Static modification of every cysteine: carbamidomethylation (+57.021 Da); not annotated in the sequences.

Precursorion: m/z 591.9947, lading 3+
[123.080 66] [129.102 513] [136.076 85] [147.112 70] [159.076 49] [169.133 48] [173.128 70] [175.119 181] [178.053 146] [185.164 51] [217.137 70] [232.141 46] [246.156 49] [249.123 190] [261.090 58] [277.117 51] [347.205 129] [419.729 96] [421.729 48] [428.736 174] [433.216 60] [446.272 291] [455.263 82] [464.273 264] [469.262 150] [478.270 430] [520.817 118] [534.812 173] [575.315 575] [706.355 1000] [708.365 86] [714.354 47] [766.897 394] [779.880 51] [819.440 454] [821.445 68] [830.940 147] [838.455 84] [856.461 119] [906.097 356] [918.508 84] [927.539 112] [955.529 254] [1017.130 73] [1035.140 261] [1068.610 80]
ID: LKGRDQGTVIMEVTAR
Assignment confidence: very strong
Mods: none
Monoisotopic mass: 1772.9567 Da
Precursor error: +3.1 ppm
Share of listed intensity explained: 64%
Bonds covered: 10 of 15
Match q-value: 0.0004
Peaks accounted for:
[123.080 66][?] [129.102 513][?] [136.076 85][?] [147.112 70][?] [159.076 49][internal GT] [169.133 48][?] [173.128 70][?] [175.119 181][y1] [178.053 146][?] [185.164 51][?] [217.137 70][?] [232.141 46][?] [246.156 49][y2] [249.123 190][?] [261.090 58][internal ME] [277.117 51][?] [347.205 129][y3] [419.729 96][b8-H2O++] [421.729 48][?] [428.736 174][b8++] [433.216 60][?] [446.272 291][y4] [455.263 82][?] [464.273 264][?] [469.262 150][b9-H2O++] [478.270 430][b9++] [520.817 118][?] [534.812 173][b10++] [575.315 575][y5] [706.355 1000][y6] [708.365 86][?] [714.354 47][?] [766.897 394][y14++] [779.880 51][?] [819.440 454][y7] [821.445 68][?] [830.940 147][y15++] [838.455 84][b8-H2O] [856.461 119][b8] [906.097 356][?] [918.508 84][y8] [927.539 112][a9] [955.529 254][b9] [1017.130 73][?] [1035.140 261][?] [1068.610 80][b10]

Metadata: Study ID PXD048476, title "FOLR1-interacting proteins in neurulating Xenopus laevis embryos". The sample derives from Xenopus laevis. The sample was digested using trypsin. The experiment used Q Exactive as its mass spectrometer.